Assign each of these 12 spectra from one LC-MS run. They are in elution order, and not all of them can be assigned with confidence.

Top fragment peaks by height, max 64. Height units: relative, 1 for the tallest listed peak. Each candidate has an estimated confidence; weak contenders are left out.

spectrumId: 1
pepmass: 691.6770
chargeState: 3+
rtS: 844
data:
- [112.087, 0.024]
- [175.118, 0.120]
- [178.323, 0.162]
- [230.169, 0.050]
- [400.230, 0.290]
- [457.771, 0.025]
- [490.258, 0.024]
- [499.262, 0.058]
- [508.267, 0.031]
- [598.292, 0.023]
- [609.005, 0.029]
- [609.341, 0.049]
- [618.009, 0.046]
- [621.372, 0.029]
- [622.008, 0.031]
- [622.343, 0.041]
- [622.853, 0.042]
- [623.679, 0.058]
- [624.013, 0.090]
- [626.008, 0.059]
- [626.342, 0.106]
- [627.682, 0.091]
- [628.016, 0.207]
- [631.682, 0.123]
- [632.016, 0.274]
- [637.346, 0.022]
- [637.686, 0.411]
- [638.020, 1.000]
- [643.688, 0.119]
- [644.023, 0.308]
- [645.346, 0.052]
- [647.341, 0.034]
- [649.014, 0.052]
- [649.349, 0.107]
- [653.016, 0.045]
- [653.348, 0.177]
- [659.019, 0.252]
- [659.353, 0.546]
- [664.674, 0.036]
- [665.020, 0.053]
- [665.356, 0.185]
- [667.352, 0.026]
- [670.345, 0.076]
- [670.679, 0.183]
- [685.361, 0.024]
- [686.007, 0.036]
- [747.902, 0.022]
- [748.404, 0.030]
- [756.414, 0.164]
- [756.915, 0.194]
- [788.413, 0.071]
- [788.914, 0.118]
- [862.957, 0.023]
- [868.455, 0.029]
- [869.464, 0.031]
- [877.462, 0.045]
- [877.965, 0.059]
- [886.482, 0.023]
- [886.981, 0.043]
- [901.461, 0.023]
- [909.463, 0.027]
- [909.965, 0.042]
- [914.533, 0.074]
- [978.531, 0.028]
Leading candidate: (+229.16)-K(+229.16)M(+15.99)EDS(+79.97)SRPSTPQR (low) or (+229.16)-K(+229.16)M(+15.99)EDSS(+79.97)RPSTPQR (very low) or (+229.16)-K(+229.16)M(+15.99)EDSSRPST(+79.97)PQR (very low)
Fragment matches for the first candidate: 175.118 y1 +R | 400.230 y3 +PQ | 685.361 y6 +PST | 978.531 b4 | 667.352 y6-H2O | 499.262 y9-H3PO4^2 | 914.533 b4-CH4SO | 788.413 b10-H3PO4^2 | 659.019 p-H3PO4^3 | 670.345 p-CH4SO^3 | 686.007 p-NH3^3 | 112.087 imm R-NH3 | 230.169 intact tag | 659.353 p-H3PO4^3+i | 788.914 b10-H3PO4^2+i

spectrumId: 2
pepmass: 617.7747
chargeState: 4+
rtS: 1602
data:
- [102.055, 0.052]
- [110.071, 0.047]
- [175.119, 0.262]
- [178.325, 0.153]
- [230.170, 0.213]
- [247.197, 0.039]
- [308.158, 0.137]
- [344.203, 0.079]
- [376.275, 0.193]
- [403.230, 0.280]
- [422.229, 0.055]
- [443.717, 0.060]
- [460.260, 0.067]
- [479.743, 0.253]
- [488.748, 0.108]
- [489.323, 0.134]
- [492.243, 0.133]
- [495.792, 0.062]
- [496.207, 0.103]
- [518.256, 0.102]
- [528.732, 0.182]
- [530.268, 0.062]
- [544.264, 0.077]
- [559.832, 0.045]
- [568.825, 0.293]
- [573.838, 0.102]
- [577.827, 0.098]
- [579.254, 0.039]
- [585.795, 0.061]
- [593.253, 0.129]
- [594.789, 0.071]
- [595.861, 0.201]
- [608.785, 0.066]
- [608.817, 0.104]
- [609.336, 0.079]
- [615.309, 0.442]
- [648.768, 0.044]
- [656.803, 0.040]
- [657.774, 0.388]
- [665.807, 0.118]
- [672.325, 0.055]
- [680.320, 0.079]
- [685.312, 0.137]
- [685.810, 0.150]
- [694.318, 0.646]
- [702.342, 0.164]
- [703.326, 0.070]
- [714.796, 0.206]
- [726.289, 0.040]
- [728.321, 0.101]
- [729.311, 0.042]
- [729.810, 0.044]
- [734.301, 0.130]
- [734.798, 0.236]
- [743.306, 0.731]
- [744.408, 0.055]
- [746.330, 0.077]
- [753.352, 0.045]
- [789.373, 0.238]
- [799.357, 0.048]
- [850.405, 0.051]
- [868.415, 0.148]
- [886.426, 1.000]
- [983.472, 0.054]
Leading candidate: (+229.16)-TEARSS(+79.97)DEENGPPSSPDLDR (low) or (+229.16)-TEARS(+79.97)SDEENGPPSSPDLDR (low)
Fragment matches for the first candidate: 175.119 y1 +R | 403.230 y3 +LD | 518.256 y4 +D | 615.309 y5 +P | 308.158 y5^2 | 702.342 y6 +S | 789.373 y7 +S | 886.426 y8 +P | 443.717 y8^2 | 983.472 y9 +P | 492.243 y9^2 | 460.260 b2 +(+229.16)-TE | 344.203 b4^2 +AR | 528.732 b7^2 +SS(+79.97)D | 593.253 b8^2 +E | 657.774 b9^2 +E | 714.796 b10^2 +N | 743.306 b11^2 +G | 685.312 y6-NH3 | 868.415 y8-H2O | 422.229 b6-H3PO4^2 | 479.743 b7-H3PO4^2 | 544.264 b8-H3PO4^2 | 608.785 b9-H3PO4^2 | 648.768 b9-H2O^2 | 665.807 b10-H3PO4^2 | 694.318 b11-H3PO4^2 | 734.301 b11-H2O^2 | 734.798 b11-NH3^2 | 102.055 imm E | 230.170 intact tag

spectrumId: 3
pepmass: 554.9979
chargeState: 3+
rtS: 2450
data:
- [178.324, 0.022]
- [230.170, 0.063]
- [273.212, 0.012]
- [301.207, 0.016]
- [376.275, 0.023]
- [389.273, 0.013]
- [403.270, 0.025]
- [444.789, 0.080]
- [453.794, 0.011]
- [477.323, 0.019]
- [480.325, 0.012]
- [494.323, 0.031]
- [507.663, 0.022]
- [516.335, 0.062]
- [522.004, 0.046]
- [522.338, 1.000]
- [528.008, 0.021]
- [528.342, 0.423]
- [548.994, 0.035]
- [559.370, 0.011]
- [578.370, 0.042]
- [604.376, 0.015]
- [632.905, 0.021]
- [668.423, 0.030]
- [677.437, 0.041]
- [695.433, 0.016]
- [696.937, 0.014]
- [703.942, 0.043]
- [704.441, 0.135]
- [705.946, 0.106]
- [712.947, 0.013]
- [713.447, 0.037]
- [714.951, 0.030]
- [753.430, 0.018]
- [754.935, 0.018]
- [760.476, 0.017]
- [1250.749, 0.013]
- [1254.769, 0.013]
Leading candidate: (+229.16)-AFK(+229.16)T(+79.97)VTTK(+229.16) (very high)
Fragment matches: 376.275 y1 +K(+229.16) | 477.323 y2 +T | 578.370 y3 +T | 677.437 y4 +V | 301.207 b1 +(+229.16)-A | 403.270 b3^2 +FK(+229.16) | 760.476 y5-H3PO4 | 559.370 y6-H3PO4^2 | 632.905 y7-H3PO4^2 | 444.789 b4-H3PO4^2 | 494.323 b5-H3PO4^2 | 273.212 a1 | 522.338 p-H3PO4^3 | 548.994 p-H2O^3 | 230.170 intact tag

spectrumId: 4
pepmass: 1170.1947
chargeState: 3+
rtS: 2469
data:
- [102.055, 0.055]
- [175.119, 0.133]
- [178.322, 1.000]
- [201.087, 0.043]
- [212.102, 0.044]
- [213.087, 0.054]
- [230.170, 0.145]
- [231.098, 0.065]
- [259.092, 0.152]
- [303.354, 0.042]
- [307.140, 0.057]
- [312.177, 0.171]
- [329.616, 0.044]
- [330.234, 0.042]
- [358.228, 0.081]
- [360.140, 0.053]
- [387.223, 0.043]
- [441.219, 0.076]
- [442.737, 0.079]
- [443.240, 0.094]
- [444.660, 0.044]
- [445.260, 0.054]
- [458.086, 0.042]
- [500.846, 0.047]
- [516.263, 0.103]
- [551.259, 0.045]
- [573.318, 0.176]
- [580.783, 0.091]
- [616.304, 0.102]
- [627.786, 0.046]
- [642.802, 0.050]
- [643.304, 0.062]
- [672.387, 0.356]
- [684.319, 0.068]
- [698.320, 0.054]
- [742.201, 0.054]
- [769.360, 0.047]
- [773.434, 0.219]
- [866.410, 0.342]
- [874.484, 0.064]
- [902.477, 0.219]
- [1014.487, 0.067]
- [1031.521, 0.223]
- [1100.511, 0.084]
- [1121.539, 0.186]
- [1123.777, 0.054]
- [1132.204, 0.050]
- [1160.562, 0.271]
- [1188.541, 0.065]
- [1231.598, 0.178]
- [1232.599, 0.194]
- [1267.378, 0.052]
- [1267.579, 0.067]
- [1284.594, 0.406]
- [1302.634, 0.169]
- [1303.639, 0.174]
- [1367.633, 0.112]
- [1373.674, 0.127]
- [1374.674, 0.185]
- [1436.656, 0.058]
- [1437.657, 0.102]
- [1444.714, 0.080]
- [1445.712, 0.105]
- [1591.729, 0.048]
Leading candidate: (+229.16)-QSQVTEEEAAAAQTEGPST(+79.97)PSSFPAQEEHR (very high)
Fragment matches: 175.119 y1 +R | 312.177 y2 +H | 441.219 y3 +E | 698.320 y5 +QE | 769.360 y6 +A | 866.410 y7 +P | 1100.511 y9 +SF | 1284.594 y11 +PS | 642.802 y11^2 | 358.228 b1 +(+229.16)-Q | 445.260 b2 +S | 573.318 b3 +Q | 672.387 b4 +V | 773.434 b5 +T | 902.477 b6 +E | 1031.521 b7 +E | 1160.562 b8 +E | 1231.598 b9 +A | 1302.634 b10 +A | 1373.674 b11 +A | 1444.714 b12 +A | 1267.579 y11-NH3 | 1367.633 y12-H3PO4 | 684.319 y12-H3PO4^2 | 1014.487 b7-NH3 | 330.234 a1 | 874.484 a6 | 201.087 EA internal | 213.087 TE-H2O internal | 231.098 TE internal | 259.092 EE internal | 360.140 TEE internal | 102.055 imm E | 230.170 intact tag | 643.304 y11^2+i | 1232.599 b9+i | 1303.639 b10+i | 1374.674 b11+i | 1445.712 b12+i

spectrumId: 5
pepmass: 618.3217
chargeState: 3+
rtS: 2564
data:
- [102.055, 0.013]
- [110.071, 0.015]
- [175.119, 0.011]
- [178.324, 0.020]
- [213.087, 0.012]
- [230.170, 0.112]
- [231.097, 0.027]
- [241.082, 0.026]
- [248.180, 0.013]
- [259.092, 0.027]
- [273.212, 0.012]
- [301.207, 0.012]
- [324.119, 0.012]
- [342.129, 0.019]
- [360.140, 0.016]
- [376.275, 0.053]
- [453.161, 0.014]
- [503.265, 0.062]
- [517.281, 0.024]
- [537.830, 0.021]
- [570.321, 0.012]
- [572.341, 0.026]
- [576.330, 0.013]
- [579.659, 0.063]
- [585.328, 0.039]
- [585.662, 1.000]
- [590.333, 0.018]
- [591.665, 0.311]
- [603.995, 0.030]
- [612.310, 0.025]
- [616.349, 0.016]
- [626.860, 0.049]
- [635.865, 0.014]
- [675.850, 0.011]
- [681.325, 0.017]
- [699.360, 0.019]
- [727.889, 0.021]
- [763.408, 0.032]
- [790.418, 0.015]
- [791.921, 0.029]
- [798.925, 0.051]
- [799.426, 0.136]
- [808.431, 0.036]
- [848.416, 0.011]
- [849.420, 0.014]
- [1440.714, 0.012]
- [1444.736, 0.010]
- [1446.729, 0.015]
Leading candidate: (+229.16)-ASDITK(+229.16)S(+79.97)SC(+45.99)K(+229.16) (high)
Fragment matches: 376.275 y1 +K(+229.16) | 675.850 y7^2 | 301.207 b1 +(+229.16)-A | 503.265 b3 +SD | 616.349 b4 +I | 537.830 b6^2 +TK(+229.16) | 681.325 y4-H3PO4 | 570.321 y6-H3PO4^2 | 626.860 y7-H3PO4^2 | 727.889 y9-H3PO4^2 | 572.341 b7-H3PO4^2 | 273.212 a1 | 585.662 p-H3PO4^3 | 230.170 intact tag

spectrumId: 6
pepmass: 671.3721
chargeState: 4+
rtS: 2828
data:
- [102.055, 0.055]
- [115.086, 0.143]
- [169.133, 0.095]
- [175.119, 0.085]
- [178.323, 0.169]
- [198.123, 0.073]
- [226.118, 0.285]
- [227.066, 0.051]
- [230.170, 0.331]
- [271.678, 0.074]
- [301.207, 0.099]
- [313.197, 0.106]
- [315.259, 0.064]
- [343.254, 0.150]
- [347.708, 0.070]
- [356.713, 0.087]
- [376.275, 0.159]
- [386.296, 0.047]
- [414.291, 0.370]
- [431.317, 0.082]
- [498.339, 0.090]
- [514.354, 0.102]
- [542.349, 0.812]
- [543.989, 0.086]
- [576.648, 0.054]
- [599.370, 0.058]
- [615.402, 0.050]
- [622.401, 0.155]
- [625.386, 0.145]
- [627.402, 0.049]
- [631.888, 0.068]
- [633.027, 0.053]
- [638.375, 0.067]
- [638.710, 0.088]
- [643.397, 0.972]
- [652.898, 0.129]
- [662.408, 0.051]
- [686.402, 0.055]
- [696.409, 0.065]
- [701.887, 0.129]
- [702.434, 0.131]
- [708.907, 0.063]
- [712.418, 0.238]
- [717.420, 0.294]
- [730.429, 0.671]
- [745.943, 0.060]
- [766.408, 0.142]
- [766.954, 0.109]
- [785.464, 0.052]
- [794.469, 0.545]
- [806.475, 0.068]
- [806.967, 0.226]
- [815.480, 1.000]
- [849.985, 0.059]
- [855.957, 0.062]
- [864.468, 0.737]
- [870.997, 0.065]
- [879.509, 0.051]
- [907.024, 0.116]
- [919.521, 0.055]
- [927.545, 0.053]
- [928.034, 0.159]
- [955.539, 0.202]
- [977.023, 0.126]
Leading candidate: (+229.16)-ALQTSPQPVEGTGLPRRS(+79.97)PLIR (moderate) or (+229.16)-ALQTSPQPVEGT(+79.97)GLPRRSPLIR (very low)
Fragment matches for the first candidate: 175.119 y1 +R | 498.339 y4 +PLI | 701.887 y12^2 | 766.408 y13^2 +E | 864.468 y15^2 +PV | 576.648 y15^3 | 977.023 y17^2 +PQ | 301.207 b1 +(+229.16)-A | 414.291 b2 +L | 542.349 b3 +Q | 643.397 b4 +T | 730.429 b5 +S | 955.539 b7 +PQ | 652.898 y12-H3PO4^2 | 717.420 y13-H3PO4^2 | 766.954 y14-H3PO4^2 | 815.480 y15-H3PO4^2 | 855.957 y15-NH3^2 | 879.509 y16-H3PO4^2 | 928.034 y17-H3PO4^2 | 625.386 b4-H2O | 712.418 b5-H2O | 386.296 a2 | 514.354 a3 | 615.402 a4 | 702.434 a5 | 927.545 a7 | 198.123 PQ-CO internal | 226.118 PQ internal | 102.055 imm E | 230.170 intact tag

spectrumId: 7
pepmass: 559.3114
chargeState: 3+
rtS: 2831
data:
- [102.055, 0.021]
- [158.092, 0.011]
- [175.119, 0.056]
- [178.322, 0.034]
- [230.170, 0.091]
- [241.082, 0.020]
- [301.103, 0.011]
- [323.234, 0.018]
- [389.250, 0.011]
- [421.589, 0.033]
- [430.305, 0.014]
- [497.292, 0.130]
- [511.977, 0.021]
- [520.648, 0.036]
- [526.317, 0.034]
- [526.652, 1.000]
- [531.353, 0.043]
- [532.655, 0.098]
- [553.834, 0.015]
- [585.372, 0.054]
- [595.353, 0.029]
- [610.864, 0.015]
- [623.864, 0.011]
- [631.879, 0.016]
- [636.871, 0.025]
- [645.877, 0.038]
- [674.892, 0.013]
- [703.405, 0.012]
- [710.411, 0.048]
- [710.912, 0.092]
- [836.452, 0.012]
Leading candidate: (+229.16)-QK(+229.16)YDIT(+79.97)TLR (very high)
Fragment matches: 175.119 y1 +R | 389.250 y3 +TL | 497.292 b4^2 | 553.834 b5^2 +I | 158.092 y1-NH3 | 585.372 y5-H3PO4 | 610.864 y8-H3PO4^2 | 595.353 b6-H3PO4^2 | 645.877 b7-H3PO4^2 | 526.652 p-H3PO4^3 | 230.170 intact tag

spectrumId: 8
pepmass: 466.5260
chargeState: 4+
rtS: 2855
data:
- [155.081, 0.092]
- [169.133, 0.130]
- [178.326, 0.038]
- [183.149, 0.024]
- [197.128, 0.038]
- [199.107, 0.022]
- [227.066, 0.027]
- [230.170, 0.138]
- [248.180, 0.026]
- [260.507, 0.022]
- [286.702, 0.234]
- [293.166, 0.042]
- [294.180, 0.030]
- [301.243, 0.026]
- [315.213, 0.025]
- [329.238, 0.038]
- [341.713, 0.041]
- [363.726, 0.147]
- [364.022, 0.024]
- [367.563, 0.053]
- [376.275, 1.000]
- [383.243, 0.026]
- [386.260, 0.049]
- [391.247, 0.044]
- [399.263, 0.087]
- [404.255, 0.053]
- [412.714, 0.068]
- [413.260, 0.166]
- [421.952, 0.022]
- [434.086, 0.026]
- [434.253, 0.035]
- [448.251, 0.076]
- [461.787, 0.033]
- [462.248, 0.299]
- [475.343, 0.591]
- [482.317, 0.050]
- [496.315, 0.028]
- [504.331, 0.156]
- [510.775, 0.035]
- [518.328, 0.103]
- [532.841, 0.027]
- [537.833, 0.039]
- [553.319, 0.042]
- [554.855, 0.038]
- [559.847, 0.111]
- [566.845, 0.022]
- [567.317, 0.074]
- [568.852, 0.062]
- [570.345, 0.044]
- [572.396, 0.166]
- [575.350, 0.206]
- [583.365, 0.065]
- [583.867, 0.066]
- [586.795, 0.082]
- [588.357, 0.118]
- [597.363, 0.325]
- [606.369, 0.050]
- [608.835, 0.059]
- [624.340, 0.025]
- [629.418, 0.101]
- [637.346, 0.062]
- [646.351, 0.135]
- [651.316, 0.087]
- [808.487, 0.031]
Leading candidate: (+229.16)-VGTT(+79.97)RVPLTGPVK(+229.16) (low) or (+229.16)-VGT(+79.97)TRVPLTGPVK(+229.16) (low)
Fragment matches for the first candidate: 376.275 y1 +K(+229.16) | 475.343 y2 +V | 572.396 y3 +P | 286.702 y3^2 | 629.418 y4 +G | 315.213 y4^2 | 399.263 y9^3 | 329.238 b1 +(+229.16)-V | 386.260 b2 +G | 412.714 b5^2 +TT(+79.97)R | 462.248 b6^2 +V | 510.775 b7^2 +P | 567.317 b8^2 +L | 646.351 b10^2 +TG | 570.345 b4-H3PO4 | 363.726 b5-H3PO4^2 | 413.260 b6-H3PO4^2 | 461.787 b7-H3PO4^2 | 518.328 b8-H3PO4^2 | 568.852 b9-H3PO4^2 | 608.835 b9-H2O^2 | 597.363 b10-H3PO4^2 | 637.346 b10-H2O^2 | 301.243 a1 | 155.081 GP internal | 169.133 VP-CO internal | 197.128 VP internal | 230.170 intact tag

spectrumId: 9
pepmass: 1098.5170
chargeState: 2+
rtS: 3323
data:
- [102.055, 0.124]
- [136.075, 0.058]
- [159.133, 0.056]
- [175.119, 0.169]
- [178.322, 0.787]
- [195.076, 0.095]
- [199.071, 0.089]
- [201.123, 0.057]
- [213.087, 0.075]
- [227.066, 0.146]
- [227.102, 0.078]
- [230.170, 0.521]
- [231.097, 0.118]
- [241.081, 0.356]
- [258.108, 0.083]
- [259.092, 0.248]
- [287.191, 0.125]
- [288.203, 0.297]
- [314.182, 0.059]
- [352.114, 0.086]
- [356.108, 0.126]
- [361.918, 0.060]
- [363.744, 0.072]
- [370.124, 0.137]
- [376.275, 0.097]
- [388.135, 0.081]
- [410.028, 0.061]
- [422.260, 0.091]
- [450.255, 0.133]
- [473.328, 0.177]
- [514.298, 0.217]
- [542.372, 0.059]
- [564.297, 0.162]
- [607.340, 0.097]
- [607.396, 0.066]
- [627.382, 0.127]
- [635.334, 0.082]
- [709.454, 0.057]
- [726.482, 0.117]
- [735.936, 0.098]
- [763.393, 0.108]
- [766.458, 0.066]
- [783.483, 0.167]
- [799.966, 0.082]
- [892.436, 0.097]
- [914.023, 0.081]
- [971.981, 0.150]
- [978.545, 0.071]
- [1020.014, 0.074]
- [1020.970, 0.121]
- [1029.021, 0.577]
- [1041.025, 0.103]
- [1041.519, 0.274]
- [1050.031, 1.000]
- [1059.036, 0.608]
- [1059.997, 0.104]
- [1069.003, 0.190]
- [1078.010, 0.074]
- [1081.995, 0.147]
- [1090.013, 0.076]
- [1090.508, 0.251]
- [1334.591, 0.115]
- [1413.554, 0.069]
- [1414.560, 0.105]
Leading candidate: (+229.16)-GYNAQEY(+79.97)YDRIPELR (low) or (+229.16)-GYNAQEYY(+79.97)DRIPELR (low)
Fragment matches for the first candidate: 175.119 y1 +R | 288.203 y2 +L | 514.298 y4 +PE | 627.382 y5 +I | 783.483 y6 +R | 287.191 b1 +(+229.16)-G | 450.255 b2 +Y | 564.297 b3 +N | 635.334 b4 +A | 763.393 b5 +Q | 892.436 b6 +E | 1413.554 b9 +Y(+79.97)YD | 766.458 y6-NH3 | 422.260 a2 | 607.340 a4 | 1090.013 p-NH3^2 | 102.055 imm E | 136.075 imm Y | 230.170 intact tag | 1414.560 b9+i

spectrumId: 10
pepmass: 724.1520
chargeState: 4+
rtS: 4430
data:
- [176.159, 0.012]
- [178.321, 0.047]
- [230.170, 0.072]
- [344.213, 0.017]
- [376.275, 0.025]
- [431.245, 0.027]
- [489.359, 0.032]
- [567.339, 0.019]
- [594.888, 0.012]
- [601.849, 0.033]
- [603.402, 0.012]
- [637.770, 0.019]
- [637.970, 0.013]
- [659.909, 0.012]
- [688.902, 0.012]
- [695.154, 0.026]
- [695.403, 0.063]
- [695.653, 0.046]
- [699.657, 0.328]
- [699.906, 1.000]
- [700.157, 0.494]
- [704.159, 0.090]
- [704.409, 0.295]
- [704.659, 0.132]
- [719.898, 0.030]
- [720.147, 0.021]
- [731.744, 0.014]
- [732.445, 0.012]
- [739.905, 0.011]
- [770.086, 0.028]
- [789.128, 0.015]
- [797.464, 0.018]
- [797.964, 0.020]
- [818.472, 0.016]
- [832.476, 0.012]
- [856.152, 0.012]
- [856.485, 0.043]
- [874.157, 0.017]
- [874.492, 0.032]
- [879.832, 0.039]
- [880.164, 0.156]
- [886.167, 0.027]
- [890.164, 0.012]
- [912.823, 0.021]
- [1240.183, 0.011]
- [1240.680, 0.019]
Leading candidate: (+229.16)-NSPTFK(+229.16)S(+79.97)FEEK(+229.16)VENLK(+229.16) (high)
Fragment matches: 376.275 y1 +K(+229.16) | 489.359 y2 +L | 603.402 y3 +N | 732.445 y4 +E | 594.888 y6^2 +K(+229.16)V | 797.464 y9^2 +FEE | 344.213 b1 +(+229.16)-N | 431.245 b2 +S | 567.339 b6^2 | 601.849 b7-H3PO4^2 | 739.905 b9-H3PO4^2 | 699.657 p-H3PO4^4 | 719.898 p-NH3^4 | 230.170 intact tag | 699.906 p-H3PO4^4+i | 700.157 p-H3PO4^4+2i | 720.147 p-NH3^4+i | 797.964 y9^2+i

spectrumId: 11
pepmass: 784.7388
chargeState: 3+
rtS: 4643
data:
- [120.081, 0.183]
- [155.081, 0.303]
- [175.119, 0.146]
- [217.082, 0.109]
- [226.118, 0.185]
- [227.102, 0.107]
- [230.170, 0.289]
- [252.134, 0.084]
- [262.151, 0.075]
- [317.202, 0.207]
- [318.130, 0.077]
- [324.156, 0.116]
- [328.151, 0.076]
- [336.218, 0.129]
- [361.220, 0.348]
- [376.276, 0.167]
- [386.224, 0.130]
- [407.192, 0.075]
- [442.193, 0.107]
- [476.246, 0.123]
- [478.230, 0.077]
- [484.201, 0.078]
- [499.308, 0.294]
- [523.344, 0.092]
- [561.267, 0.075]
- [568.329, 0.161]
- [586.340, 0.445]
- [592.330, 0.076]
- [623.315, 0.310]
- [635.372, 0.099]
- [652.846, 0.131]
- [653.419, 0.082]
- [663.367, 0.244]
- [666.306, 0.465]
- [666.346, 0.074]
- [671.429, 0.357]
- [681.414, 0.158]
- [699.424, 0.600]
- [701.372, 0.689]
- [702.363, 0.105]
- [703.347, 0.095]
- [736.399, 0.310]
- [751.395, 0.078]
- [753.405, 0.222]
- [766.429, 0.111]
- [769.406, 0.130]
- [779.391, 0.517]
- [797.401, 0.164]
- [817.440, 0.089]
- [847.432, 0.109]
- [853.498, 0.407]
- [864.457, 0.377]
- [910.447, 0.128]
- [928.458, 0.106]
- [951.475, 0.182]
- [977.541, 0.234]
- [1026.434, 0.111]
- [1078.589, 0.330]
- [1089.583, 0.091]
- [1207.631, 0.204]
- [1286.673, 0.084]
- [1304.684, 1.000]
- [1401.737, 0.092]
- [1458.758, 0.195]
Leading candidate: (+229.16)-SS(+79.97)ISIPGPPETLQIFDVSR (very high)
Fragment matches: 175.119 y1 +R | 262.151 y2 +S | 361.220 y3 +V | 476.246 y4 +D | 623.315 y5 +F | 736.399 y6 +I | 864.457 y7 +Q | 977.541 y8 +L | 1078.589 y9 +T | 1207.631 y10 +E | 1304.684 y11 +P | 652.846 y11^2 | 1401.737 y12 +P | 701.372 y12^2 | 1458.758 y13 +G | 317.202 b1 +(+229.16)-S | 484.201 b2 +S(+79.97) | 797.401 b5 +ISI | 951.475 b7 +PG | 847.432 y7-NH3 | 1286.673 y11-H2O | 769.406 y14-H2O^2 | 386.224 b2-H3PO4 | 499.308 b3-H3PO4 | 586.340 b4-H3PO4 | 666.306 b4-H2O | 699.424 b5-H3PO4 | 779.391 b5-H2O | 853.498 b7-H3PO4 | 155.081 PG internal | 227.102 PE internal | 252.134 PGP internal | 324.156 PPE internal | 328.151 PET internal | 478.230 PGPPE internal | 666.346 PPETLQ internal | 120.081 imm F | 230.170 intact tag

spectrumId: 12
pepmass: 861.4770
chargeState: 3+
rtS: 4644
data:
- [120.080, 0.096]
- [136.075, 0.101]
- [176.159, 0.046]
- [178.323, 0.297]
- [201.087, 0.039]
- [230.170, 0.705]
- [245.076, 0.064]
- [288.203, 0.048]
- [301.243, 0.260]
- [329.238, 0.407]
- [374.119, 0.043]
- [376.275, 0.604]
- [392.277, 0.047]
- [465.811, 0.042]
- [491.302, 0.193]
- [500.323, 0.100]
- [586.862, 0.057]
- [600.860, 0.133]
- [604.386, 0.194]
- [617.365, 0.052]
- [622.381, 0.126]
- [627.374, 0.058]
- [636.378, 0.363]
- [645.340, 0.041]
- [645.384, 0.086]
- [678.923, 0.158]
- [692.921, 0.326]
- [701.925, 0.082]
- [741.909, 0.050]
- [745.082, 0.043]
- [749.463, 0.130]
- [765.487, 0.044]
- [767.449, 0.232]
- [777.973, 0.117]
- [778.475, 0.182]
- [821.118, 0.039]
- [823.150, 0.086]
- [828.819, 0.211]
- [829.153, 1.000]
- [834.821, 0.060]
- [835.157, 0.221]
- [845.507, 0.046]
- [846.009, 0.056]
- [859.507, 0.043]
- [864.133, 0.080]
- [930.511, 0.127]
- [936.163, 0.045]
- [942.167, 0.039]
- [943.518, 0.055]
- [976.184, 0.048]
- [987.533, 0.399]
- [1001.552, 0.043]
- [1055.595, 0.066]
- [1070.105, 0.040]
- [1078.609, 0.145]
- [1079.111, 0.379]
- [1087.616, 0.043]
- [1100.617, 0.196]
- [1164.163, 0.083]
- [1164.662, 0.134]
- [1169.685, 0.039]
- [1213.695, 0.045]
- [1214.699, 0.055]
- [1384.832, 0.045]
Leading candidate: (+229.16)-VPK(+229.16)FS(+79.97)GGSAIIGYYLDK(+229.16) (high) or (+229.16)-VPK(+229.16)FSGGS(+79.97)AIIGYYLDK(+229.16) (very low)
Fragment matches for the first candidate: 376.275 y1 +K(+229.16) | 491.302 y2 +D | 604.386 y3 +L | 767.449 y4 +Y | 930.511 y5 +Y | 987.533 y6 +G | 1100.617 y7 +I | 1213.695 y8 +I | 329.238 b1 +(+229.16)-V | 392.277 b3^2 +PK(+229.16) | 465.811 b4^2 +F | 741.909 b10^2 | 1078.609 y16-H3PO4^2 | 500.323 b5-H3PO4^2 | 600.860 b8-H3PO4^2 | 636.378 b9-H3PO4^2 | 1384.832 b10-H3PO4 | 692.921 b10-H3PO4^2 | 749.463 b11-H3PO4^2 | 777.973 b12-H3PO4^2 | 859.507 b13-H3PO4^2 | 301.243 a1 | 828.819 p-H3PO4^3 | 120.080 imm F | 136.075 imm Y | 230.170 intact tag | 778.475 b12-H3PO4^2+i | 1214.699 y8+i

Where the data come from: Organism: Mus musculus. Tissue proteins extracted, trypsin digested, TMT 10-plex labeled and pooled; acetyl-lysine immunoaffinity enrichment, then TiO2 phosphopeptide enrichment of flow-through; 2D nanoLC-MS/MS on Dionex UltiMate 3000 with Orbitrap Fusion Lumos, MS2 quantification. Experimental condition: strain: C57BL/6J; material: quadriceps muscle; extract: TiO2 phosphopeptide enrichment (acetyl-lysine flow-through); sex: female; mixed groups: young, aged, aged + Corylin, pooled reference. The protease here was trypsin. Instrument used: Orbitrap Fusion Lumos.